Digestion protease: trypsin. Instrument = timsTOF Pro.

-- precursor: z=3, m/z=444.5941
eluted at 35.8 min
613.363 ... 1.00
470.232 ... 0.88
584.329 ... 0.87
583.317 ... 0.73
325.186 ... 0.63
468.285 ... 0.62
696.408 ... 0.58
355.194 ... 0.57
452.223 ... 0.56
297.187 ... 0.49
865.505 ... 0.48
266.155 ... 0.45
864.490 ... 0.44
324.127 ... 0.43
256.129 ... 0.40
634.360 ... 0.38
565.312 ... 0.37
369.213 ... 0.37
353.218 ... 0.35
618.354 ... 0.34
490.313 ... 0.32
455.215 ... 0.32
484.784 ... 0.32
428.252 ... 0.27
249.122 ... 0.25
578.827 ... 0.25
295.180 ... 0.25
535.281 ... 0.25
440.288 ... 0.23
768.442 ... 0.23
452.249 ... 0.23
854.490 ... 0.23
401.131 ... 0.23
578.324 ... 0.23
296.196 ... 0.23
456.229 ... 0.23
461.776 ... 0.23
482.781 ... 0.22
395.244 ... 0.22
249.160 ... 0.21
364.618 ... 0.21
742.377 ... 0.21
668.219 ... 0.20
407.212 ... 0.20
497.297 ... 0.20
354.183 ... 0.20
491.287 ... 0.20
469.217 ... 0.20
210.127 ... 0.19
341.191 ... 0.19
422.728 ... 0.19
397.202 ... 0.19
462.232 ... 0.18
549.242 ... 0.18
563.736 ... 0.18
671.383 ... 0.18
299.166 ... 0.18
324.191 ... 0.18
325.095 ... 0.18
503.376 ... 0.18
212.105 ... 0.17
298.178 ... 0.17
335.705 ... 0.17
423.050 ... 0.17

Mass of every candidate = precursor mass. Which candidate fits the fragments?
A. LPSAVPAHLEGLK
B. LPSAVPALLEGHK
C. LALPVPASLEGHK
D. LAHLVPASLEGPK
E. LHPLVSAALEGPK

B
How many b and y ions does each candidate match? 5 for A, 8 for B, 3 for C, 0 for D and 0 for E.

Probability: 0.99
Peak identities: 256.13 = internal-PSA, 298.18 = b(3), 324.13 = internal-EGH, 341.19 = y(3), 355.19 = internal-PSAV, 369.21 = b(4), 440.29 = a(5), 452.22 = y(4)-H2O, 452.25 = internal-PSAVP, 468.29 = b(5), 470.23 = y(4), 565.31 = y(5)-H2O, 583.32 = y(5), 584.33 = b(12)-H2O^2, 618.35 = b(7)-H2O, 696.41 = y(6), 864.49 = y(8)